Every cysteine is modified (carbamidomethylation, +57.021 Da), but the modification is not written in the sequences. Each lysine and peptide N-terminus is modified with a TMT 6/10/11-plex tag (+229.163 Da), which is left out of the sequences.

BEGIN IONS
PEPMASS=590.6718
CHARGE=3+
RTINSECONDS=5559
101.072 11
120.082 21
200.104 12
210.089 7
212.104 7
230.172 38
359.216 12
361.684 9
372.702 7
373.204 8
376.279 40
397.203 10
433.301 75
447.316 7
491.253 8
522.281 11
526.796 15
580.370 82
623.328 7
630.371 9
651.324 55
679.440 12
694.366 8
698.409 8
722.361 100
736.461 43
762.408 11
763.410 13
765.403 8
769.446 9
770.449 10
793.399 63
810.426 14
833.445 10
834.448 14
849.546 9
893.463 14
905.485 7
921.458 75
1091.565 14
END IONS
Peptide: EYEAAQIGVFGK
Conf.: 0.99
Theoretical neutral mass: 1768.9765 Da | Error: +9.6 ppm | Intensity explained: 80% | Backbone bonds with an ion: 11 of 11 | Protein: Isoleucine--tRNA ligase (ileS, B8FT35) | Taxon: Desulfitobacterium hafniense | Observed mass: 1768.994 Da
Peak assignments: 101.072 = Imm-Q | 120.082 = Imm-F | 200.104 = internal AQ | 230.172 = cleaved tag | 359.216 = b1 | 376.279 = y1 | 433.301 = y2 | 522.281 = b2 | 580.370 = y3 | 623.328 = a3 | 651.324 = b3 | 679.440 = y4 | 694.366 = a4 | 722.361 = b4 | 736.461 = y5 | 765.403 = a5 | 793.399 = b5 | 849.546 = y6 | 893.463 = a6 | 921.458 = b6 | 1091.565 = b8

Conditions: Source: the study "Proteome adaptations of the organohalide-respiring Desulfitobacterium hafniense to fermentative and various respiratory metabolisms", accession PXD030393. Species of origin: Desulfitobacterium hafniense DCB-2. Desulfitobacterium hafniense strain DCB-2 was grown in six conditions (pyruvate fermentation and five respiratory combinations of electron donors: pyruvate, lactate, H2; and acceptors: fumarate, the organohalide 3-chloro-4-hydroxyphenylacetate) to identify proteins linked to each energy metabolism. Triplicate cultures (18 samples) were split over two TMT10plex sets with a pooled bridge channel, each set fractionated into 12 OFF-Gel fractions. Sample conditions: strain: DCB-2; material: cells; extract: OFF-Gel peptide fraction; fraction: 01. Digestion: trypsin. Acquired on Orbitrap Fusion Lumos with HCD.